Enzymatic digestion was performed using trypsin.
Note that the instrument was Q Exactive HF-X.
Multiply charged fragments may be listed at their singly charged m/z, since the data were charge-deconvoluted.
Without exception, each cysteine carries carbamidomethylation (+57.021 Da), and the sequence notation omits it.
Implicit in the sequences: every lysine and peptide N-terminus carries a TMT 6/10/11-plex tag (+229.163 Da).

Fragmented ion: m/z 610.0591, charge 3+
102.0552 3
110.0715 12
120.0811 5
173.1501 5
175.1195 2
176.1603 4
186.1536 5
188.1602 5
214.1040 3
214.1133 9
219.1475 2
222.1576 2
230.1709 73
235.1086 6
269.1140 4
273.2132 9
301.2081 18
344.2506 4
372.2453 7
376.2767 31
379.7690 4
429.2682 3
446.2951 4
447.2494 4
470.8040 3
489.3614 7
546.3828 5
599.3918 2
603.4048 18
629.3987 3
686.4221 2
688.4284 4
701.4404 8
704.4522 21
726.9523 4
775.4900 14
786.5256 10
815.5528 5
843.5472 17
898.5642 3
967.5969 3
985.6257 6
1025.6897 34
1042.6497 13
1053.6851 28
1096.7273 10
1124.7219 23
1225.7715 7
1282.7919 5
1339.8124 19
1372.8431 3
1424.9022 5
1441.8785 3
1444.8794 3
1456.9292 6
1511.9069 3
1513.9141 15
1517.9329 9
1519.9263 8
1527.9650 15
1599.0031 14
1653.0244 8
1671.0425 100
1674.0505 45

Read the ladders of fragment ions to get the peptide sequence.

In neutral form, the 3+ precursor at m/z 610.0591 has a mass of 1827.155 Da.

y ladder from the C-terminus, baseline water + proton = 19.018:
y1 376.2767: +357.2589 = K(+229.16)
y2 489.3614: +113.0847 = L/I
y3 546.3828: +57.0214 = G
y4 603.4048: +57.0220 = G
y5 704.4522: +101.0474 = T
y6 775.4900: +71.0378 = A
y8 985.6257: +210.1357 = possibly L/I + P
y9 1042.6497: +57.0240 = G
y11 1456.9292: +414.2795 = possibly G + K(+229.16)
y12 1527.9650: +71.0358 = A
MH+ minus the last y ion: 300.20 = A with the terminal +229.16

The b ions, taken from the N-terminus, build up from a proton (1.007):
b1 301.2081: +300.2008 = A with the terminal +229.16
b2 372.2453: +71.0372 = A
b3 429.2682: +57.0229 = G
b4 786.5256: +357.2574 = K(+229.16)
b5 843.5472: +57.0216 = G
b7 1053.6851: +210.1379 = possibly L/I + P
b8 1124.7219: +71.0368 = A
b9 1225.7715: +101.0496 = T
b10 1282.7919: +57.0204 = G
b11 1339.8124: +57.0205 = G
Remainder from the last b ion to MH+ minus water: 470.34 = possibly K(+229.16) + L/I

Result: AAGKG[gap 210.1379]ATGGLK, incomplete where a mass is shown. Mass does not tell L from I, so L stands for either.

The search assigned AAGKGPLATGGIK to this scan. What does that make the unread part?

210.1379: PL, 210.137 by calculation
Peptide mass: 1827.155 Da (calculated).

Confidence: very strong
Explained peaks: whole tag (230.17), a1 (273.21), b1 (301.21), a2 (344.25), b2 (372.25), y1 (376.28), b3 (429.27), b6++ (470.80), y2 (489.36), y3 (546.38), y4 (603.40), y5 (704.45), b12++ (726.95), y6 (775.49), b4 (786.53), a5 (815.55), b5 (843.55), y8 (985.63), a7 (1025.69), y9 (1042.65), b7 (1053.69), a8 (1096.73), b8 (1124.72), b9 (1225.77), b10 (1282.79), b11 (1339.81), y11 (1456.93), y12 (1527.97)